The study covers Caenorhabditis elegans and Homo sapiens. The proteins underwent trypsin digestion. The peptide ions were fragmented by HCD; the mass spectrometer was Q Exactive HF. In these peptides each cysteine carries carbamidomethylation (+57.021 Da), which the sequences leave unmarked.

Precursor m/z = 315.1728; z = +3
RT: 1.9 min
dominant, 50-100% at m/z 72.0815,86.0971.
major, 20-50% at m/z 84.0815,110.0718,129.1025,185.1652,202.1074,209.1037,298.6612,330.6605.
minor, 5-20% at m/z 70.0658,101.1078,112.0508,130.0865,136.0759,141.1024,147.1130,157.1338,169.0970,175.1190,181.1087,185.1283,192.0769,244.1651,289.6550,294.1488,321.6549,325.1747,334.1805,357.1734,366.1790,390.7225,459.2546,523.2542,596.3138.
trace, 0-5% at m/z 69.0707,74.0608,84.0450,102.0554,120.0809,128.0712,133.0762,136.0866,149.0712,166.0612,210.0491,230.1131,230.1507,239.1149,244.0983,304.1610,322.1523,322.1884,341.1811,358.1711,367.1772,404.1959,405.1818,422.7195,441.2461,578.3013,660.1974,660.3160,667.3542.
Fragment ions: 147.1130: y1 +K, 74.0608: y1(2+), 294.1488: y2 +M[+15.9949], 523.2542: y4 +TQ, 660.3160: y5 +H, 330.6605: y5(2+), 366.1790: y6(2+) +A, 422.7195: y7(2+) +I, 129.1025: y1-H2O, 130.0865: y1-NH3, 230.1507: y2-CH4SO, 404.1959: y3-H2O, 405.1818: y3-NH3, 459.2546: y4-CH4SO, 596.3138: y5-CH4SO, 298.6612: y5-CH4SO(2+), 321.6549: y5-H2O(2+), 667.3542: y6-CH4SO, 334.1805: y6-CH4SO(2+), 357.1734: y6-H2O(2+), 390.7225: y7-CH4SO(2+), 185.1652: a2, 157.1338: internal IA-CO, 181.1087: internal AH-CO, 185.1283: internal IA, 209.1037: internal AH, 230.1131: internal TQ, 239.1149: internal HT, 322.1884: internal IAH, 72.0815: immonium V, 84.0450: immonium Q-NH3, 84.0815: immonium K-NH3, 86.0971: immonium L/I, 101.1078: immonium K, 110.0718: immonium H
Best candidate: VIAHTQM[+15.9949]K 99%
Mods: oxidation on M7
Calculated monoisotopic mass: 942.4957 Da
Error: +0.9 ppm
Cleavages seen: 6 of 7
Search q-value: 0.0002
Species: Caenorhabditis elegans